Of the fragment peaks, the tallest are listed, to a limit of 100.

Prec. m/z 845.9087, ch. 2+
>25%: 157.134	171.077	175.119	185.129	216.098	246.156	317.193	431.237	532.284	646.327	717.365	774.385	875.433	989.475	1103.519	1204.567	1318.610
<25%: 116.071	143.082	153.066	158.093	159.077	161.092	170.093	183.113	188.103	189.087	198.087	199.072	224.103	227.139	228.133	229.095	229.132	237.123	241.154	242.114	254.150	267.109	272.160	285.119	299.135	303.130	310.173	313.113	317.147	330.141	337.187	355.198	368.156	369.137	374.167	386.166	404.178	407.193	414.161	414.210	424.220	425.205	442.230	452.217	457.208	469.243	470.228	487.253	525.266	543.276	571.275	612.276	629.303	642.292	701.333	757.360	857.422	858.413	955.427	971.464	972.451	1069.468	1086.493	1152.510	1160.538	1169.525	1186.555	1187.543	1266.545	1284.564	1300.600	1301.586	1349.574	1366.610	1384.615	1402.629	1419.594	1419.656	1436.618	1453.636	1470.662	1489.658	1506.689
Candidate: LASTNTNNTGANTNAAR [near certain, 99%]
Modifications: none
Precursor mass error: -0.1 ppm
Cleavages seen: 15 of 16
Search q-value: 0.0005
Order taken from the database: L1-A2
Fragment matches: y1 at 175.119; y2 at 246.156; y3 at 317.193; y4 at 431.237; y5 at 532.284; y6 at 646.327; y7 at 717.365; y8 at 774.385; y9 at 875.433; y10 at 989.475; y11 at 1103.519; y12 at 1204.567; y13 at 1318.610; y14 at 1419.656; y15 at 1506.689; b2 at 185.129; b3 at 272.160; b5 at 487.253; y1-17 at 158.093; y2-17 at 229.132; y4-17 at 414.210; y6-17 at 629.303; y8-17 at 757.360; y9-18 at 857.422; y9-17 at 858.413; y10-18 at 971.464; y10-17 at 972.451; y11-17 at 1086.493; y12-18 at 1186.555; y12-17 at 1187.543; y13-18 at 1300.600; y13-17 at 1301.586; y14-17 at 1402.629; y14-18^2 at 701.333; y15-17 at 1489.658; b3-18 at 254.150; b4-18 at 355.198; b5-18 at 469.243; b5-17 at 470.228; b6-17 at 571.275; a2 at 157.134; int. AA at 143.082; int. AS at 159.077; int. ST-28 at 161.092; int. ST-18 at 171.077; int. TN-28 at 188.103; int. ST at 189.087; int. TN-18 at 198.087; int. TN at 216.098; int. NN at 229.095; int. STN-18 at 285.119; int. TNT-18 at 299.135; int. STN at 303.130; int. TNT at 317.147; int. NTN at 330.141; int. ASTN at 374.167; int. STNT at 404.178

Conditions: Species in the dataset: Spodoptera frugiperda and Trichoplusia ni. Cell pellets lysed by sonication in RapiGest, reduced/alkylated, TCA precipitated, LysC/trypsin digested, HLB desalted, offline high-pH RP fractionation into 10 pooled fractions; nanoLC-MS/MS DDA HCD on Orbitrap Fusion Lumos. Experimental condition: strain: Sf21; material: cells; extract: tryptic peptides, high pH reversed-phase prefractionated; method: MaxQuant Andromeda peak list, HCD FTMS. Digestion: trypsin. Fragment peaks have been charge-reduced to 1+ wherever their charge could be determined.